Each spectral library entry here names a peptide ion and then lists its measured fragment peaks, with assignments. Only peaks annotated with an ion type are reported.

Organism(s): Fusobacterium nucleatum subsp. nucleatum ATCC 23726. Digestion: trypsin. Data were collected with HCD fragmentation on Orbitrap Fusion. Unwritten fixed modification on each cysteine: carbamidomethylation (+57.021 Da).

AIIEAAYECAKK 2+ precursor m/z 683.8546
129.102 [37] [y1-H2O]
130.086 [14] [y1-NH3]
136.076 [26] [immonium Y]
147.113 [18] [y1]
157.134 [100] [a2]
185.129 [82] [b2]
199.181 [11] [internal II-CO]
200.140 [11] [internal AK]
201.087 [6] [internal EA]
215.139 [35] [internal IE-CO]
227.176 [6] [internal II]
232.075 [9] [internal CA]
243.134 [41] [internal IE]
272.125 [10] [internal EAA]
275.208 [14] [y2]
293.114 [12] [internal YE]
298.213 [21] [b3]
314.172 [24] [internal IEA]
346.246 [12] [y3]
360.171 [10] [internal CAK]
361.118 [9] [internal ECA]
385.209 [13] [internal IEAA]
427.256 [10] [b4]
435.188 [7] [internal EAAY]
453.145 [9] [internal YEC]
506.276 [32] [y4]
524.181 [8] [internal AYEC]
526.249 [8] [y9-H2O++]
591.795 [8] [y10++]
635.319 [23] [y5]
798.383 [40] [y6]
869.420 [51] [y7]
940.456 [78] [y8]
1051.488 [13] [y9-H2O]
1069.498 [67] [y9]
1182.583 [38] [y10]
Confidence: 0.99

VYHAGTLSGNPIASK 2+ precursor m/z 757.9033
129.102 [29] [y1-H2O]
130.086 [15] [y1-NH3]
136.076 [21] [immonium Y]
147.113 [28] [y1]
181.108 [12] [internal HA-CO]
183.149 [22] [internal PI-CO]
201.124 [6] [internal LS]
209.103 [32] [internal HA]
211.144 [9] [internal PI]
216.134 [8] [y2-H2O]
234.145 [35] [y2]
235.145 [13] [a2]
273.135 [5] [internal YH-CO]
282.181 [10] [internal PIA]
301.130 [20] [internal YH]
305.182 [35] [y3]
372.167 [8] [internal YHA]
382.188 [20] [b3-H2O]
400.198 [100] [b3]
471.237 [25] [b4]
497.310 [7] [y5-H2O]
515.320 [58] [y5]
549.276 [5] [b11++]
611.294 [6] [b6-H2O]
617.832 [10] [y13-H2O++]
626.837 [26] [y13++]
629.306 [7] [b6]
629.364 [5] [y6]
686.384 [8] [y7]
724.379 [6] [b7-H2O]
742.391 [9] [b7]
773.417 [19] [y8]
829.423 [6] [b8]
886.502 [8] [y9]
1000.487 [47] [b10]
1026.561 [9] [y11-H2O]
1044.570 [42] [y11]
1097.587 [5] [y12-H2O]
1115.607 [41] [y12]
1252.663 [7] [y13]
Confidence: 0.99

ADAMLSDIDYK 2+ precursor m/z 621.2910
129.102 [29] [y1-H2O]
130.086 [13] [y1-NH3]
136.076 [30] [immonium Y]
147.113 [31] [y1]
159.077 [22] [a2]
173.129 [4] [internal LS-CO]
175.090 [16] [internal AM-CO]
187.072 [64] [b2]
201.124 [14] [internal LS]
203.067 [8] [internal SD]
203.085 [12] [internal AM]
217.137 [12] [internal ML-CO]
229.119 [15] [internal DI]
230.114 [17] [a3]
240.098 [7] [b3-H2O]
245.132 [7] [internal ML]
251.103 [7] [internal DY-CO]
258.109 [100] [b3]
279.098 [4] [internal DY]
292.166 [8] [y2-H2O]
298.141 [9] [internal LSD-H2O]
310.177 [80] [y2]
316.151 [22] [internal LSD]
316.170 [4] [internal AML]
318.113 [9] [internal DAM]
344.146 [11] [internal DID]
361.155 [4] [a4]
389.150 [5] [b4]
407.194 [4] [y3-H2O]
425.204 [36] [y3]
431.178 [28] [internal SDID]
447.192 [5] [internal MLSD]
538.289 [24] [y4]
653.316 [14] [y5]
740.348 [59] [y6]
835.421 [5] [y7-H2O]
853.432 [56] [y7]
984.473 [16] [y8]
1055.509 [8] [y9]
Confidence: 0.99